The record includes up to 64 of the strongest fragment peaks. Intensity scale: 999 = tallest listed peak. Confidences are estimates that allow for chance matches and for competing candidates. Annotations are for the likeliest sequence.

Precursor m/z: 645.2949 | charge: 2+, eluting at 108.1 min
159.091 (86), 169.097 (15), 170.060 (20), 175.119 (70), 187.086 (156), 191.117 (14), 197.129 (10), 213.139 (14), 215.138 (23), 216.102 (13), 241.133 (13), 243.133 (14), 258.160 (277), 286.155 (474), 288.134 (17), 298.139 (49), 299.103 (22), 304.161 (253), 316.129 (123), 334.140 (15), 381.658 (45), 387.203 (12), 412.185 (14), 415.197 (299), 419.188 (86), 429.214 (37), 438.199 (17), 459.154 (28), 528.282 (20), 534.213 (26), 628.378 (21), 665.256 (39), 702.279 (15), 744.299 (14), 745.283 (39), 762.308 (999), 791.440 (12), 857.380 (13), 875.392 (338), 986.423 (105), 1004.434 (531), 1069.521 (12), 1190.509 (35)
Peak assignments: 159.091: W immonium; 175.119: y1; 215.138: int. EL-CO; 243.133: int. EL; 258.160: a2; 286.155: b2; 288.134: int. WE-CO; 304.161: y2; 316.129: int. WE; 381.658: y6++; 387.203: a3; 415.197: b3; 419.188: y3; 429.214: int. WEL; 438.199: y7++; 459.154: int. PMDD; 528.282: b4; 534.213: y4; 665.256: y5; 744.299: y6-H2O; 745.283: y6-NH3; 762.308: y6; 857.380: y7-H2O; 875.392: y7; 986.423: b8; 1004.434: y8; 1190.509: y9
Proposed sequence: VWELPMDDER (almost certain)
Intensity explained: 91% | Protein: Probable cytosol aminopeptidase (pepA, O67868) | Location: 404-413 | Measured neutral mass: 1288.575 Da

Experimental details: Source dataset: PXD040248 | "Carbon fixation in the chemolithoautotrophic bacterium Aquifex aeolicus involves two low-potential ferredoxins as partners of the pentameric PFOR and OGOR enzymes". Species of origin: Aquifex aeolicus. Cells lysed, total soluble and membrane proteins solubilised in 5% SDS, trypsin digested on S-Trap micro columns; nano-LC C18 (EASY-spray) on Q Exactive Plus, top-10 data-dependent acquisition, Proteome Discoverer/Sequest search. Experimental condition: strain: VF5; material: cells; medium: SME mineral medium with thiosulfate under H2/CO2; time: late exponential phase; extract: total protein extract (5% SDS), S-Trap digestion. Digestion: trypsin. Fragmentation = HCD.